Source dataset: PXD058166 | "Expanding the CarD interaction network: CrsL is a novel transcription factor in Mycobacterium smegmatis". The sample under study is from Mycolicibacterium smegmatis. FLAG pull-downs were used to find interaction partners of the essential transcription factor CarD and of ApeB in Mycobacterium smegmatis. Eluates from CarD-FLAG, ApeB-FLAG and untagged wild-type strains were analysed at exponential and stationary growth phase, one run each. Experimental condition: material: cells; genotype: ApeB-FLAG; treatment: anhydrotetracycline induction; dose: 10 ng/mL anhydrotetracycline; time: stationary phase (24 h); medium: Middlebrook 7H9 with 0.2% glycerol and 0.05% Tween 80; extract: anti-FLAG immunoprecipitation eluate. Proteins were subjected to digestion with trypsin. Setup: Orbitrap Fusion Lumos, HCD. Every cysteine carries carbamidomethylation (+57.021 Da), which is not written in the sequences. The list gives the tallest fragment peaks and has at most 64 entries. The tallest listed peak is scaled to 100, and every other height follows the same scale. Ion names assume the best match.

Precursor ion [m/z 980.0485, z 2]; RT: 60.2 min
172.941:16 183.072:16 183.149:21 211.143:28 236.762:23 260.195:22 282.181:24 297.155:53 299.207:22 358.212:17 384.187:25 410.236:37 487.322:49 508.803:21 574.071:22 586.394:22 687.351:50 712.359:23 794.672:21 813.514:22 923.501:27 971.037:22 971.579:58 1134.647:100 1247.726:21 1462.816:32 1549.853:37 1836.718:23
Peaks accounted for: 260.195 [y2] | 487.322 [y4] | 586.394 [y5] | 813.514 [y7] | 971.579 [y9] | 1134.647 [y10] | 1247.726 [y11] | 1462.816 [y13] | 1549.853 [y14] | 923.501 [y17^2] | 211.143 [b2] | 282.181 [b3] | 410.236 [b4] | 712.359 [b7] | 183.149 [a2] | 971.037 [prec-18^2] | 297.155 [int. PAQ] | 384.187 [int. PAQS]
First choice: LPAQSSQLYGTNLVNLLK
Match confidence: near certain, 99%
Modifications: none; Molecular formula: C88H147N23O27; Theoretical neutral mass: 1958.0837 Da; Error: -0.6 ppm; Backbone bonds with an ion: 12 of 17; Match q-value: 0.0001; Order taken from the database: S6-Q7, G10-T11, N12-L13, N15-L16, L17-K18